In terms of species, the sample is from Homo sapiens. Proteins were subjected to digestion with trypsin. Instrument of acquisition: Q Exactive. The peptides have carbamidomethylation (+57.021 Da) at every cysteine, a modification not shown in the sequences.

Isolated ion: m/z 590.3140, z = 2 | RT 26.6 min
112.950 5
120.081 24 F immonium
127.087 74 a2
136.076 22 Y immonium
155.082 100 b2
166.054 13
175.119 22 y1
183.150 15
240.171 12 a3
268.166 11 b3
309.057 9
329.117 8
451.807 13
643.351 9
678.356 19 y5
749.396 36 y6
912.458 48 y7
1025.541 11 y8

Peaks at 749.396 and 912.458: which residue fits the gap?
Taking the difference yields 163.062, in agreement with tyrosine (Y), residue mass 163.063.

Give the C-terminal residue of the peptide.
R = arginine.

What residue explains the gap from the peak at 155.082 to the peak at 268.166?
Measured gap 113.084 versus residue mass 113.084: a match to leucine or isoleucine (L/I).

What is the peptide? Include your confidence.
  GPIYAFENLR (confident, 99%)

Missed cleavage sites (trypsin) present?
None.

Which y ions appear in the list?
y1, y5, y6, y7 and y8.

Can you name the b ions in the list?
b2 and b3.